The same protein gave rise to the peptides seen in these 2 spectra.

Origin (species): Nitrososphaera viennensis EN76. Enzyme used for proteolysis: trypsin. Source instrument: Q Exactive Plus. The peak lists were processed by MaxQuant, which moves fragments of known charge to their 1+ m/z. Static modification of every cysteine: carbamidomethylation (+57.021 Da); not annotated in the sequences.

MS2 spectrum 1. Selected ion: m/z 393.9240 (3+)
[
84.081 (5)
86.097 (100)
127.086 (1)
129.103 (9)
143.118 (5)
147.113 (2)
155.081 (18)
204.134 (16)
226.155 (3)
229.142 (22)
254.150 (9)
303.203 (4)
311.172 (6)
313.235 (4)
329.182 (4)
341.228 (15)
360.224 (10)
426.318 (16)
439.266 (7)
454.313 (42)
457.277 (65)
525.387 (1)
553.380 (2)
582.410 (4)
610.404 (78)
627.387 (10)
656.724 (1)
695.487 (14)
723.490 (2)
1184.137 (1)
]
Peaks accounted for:
* 84.081 = immonium K-NH3
* 86.097 = immonium L/I
* 127.086 = internal PG-CO
* 129.103 = y1-H2O
* 147.113 = y1
* 155.081 = internal PG
* 204.134 = y2
* 229.142 = y5++
* 254.150 = internal PGV
* 303.203 = y3
* 311.172 = internal PGVG
* 313.235 = a3
* 341.228 = b3
* 360.224 = y4
* 426.318 = a4
* 454.313 = b4
* 457.277 = y5
* 525.387 = a5
* 553.380 = b5
* 582.410 = a6
* 610.404 = b6
* 627.387 = y7
* 723.490 = b7
Rank 1: RAIIVGIPGVGK
Chance of being right: 99%
Lower-ranked matches: nothing close

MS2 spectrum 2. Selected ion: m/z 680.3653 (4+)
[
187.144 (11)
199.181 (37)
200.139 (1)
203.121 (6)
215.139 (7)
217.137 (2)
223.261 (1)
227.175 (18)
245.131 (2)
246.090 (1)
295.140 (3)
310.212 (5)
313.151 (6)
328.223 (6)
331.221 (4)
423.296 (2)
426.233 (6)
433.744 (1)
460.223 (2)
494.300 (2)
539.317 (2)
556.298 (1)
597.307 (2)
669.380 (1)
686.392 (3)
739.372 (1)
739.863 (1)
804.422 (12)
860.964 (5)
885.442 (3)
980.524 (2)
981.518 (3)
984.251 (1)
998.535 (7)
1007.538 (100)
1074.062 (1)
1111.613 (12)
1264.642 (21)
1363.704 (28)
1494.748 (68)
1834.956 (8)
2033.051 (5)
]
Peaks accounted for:
* 187.144 = internal IT-CO
* 199.181 = a2
* 215.139 = internal IT
* 217.137 = internal IM-CO
* 227.175 = b2
* 245.131 = internal IM
* 246.090 = internal MN
* 295.140 = internal NPT-H2O
* 310.212 = b3-H2O
* 313.151 = internal NPT
* 328.223 = b3
* 331.221 = y2
* 423.296 = b4-H2O
* 426.233 = internal PTNL
* 460.223 = internal TIMN
* 539.317 = internal PTNLI
* 597.307 = y10++
* 686.392 = b6
* 739.372 = y13-NH3++
* 804.422 = y14++
* 860.964 = y15++
* 980.524 = b9-H2O
* 981.518 = b9-NH3
* 998.535 = b9
* 1007.538 = y8
* 1074.062 = y19++
* 1111.613 = b10
* 1264.642 = y11
* 1363.704 = y12
* 1494.748 = y13
* 1834.956 = y16
* 2033.051 = y18
Rank 1: LITIMNPTNLIMVAADPHEIAERR
Chance of being right: 99%
Lower-ranked matches: nothing close

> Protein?
Adenylate kinase (adkA, A0A060HR20).

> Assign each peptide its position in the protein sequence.
RAIIVGIPGVGK (7-18), LITIMNPTNLIMVAADPHEIAERR (111-134).

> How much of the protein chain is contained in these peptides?
Of the 201 residues in the protein, the peptides cover 36, or 18%.